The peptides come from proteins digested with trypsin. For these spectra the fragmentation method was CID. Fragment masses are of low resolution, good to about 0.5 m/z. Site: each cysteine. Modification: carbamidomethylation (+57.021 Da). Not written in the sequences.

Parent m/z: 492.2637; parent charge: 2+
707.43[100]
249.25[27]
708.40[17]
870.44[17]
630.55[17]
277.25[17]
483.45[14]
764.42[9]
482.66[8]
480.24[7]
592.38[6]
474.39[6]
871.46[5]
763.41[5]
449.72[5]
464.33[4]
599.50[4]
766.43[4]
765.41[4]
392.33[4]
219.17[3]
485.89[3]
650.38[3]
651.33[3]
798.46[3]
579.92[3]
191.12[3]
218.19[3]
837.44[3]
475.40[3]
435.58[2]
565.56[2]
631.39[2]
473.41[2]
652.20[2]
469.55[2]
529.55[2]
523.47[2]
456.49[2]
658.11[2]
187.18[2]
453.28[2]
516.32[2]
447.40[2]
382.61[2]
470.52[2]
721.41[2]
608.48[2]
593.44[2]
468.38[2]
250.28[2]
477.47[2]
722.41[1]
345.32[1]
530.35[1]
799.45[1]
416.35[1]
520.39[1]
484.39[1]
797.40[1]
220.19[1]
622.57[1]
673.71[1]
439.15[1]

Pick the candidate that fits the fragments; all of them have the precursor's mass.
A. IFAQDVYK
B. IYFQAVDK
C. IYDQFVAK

The answer is C, IYDQFVAK. The b and y ions that match come to 4 for A, 6 for B and 11 for C.

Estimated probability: 99%
Fragment assignments: 218.19 y2; 464.33 y4; 592.38 y5; 707.43 y6; 870.44 y7; 277.25 b2; 392.33 b3; 766.43 b6; 837.44 b7; 650.38 b5-NH3; 249.25 a2; 483.45 prec-H2O++; 593.44 y5 isotope; 708.40 y6 isotope; 871.46 y7 isotope